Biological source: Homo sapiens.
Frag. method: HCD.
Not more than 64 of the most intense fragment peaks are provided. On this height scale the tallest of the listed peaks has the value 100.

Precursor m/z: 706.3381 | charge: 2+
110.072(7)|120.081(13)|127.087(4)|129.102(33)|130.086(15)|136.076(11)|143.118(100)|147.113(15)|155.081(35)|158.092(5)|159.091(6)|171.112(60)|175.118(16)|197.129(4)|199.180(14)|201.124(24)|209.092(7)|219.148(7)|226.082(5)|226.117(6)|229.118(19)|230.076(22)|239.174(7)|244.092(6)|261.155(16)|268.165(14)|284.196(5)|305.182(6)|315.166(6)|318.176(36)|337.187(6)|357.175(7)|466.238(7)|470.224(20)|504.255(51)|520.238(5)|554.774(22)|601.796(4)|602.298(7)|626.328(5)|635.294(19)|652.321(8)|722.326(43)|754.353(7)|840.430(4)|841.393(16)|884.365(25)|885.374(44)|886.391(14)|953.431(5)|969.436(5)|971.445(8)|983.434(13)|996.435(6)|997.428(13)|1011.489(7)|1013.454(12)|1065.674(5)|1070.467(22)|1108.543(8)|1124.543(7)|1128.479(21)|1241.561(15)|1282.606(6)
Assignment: AVLDQYSMWGNK 99%
Elemental formula: C63H94N16O19S
Theoretical neutral mass: 1410.6602 Da
Matched intensity: 52%
Cleavages seen: 9 of 11
Observed mass: 1410.662 Da
Order not fixed by the main ion series: A1-V2, Q5-Y6
Ions assigned: y(1) (147.11) | y(2) (261.16) | y(3) (318.18) | y(4) (504.26) | y(5) (635.29) | y(6) (722.33) | y(8) (1013.45) | y(9) (1128.48) | y(10) (1241.56) | b(2) (171.11) | b(3) (284.20) | y(1)-H2O (129.10) | y(1)-NH3 (130.09) | a(2) (143.12) | internal-LD-CO (201.12) | internal-LD (229.12) | internal-DQ (244.09) | internal-LDQ (357.18) | internal-LDQY (520.24) | imm(Y) (136.08) | imm(W) (159.09)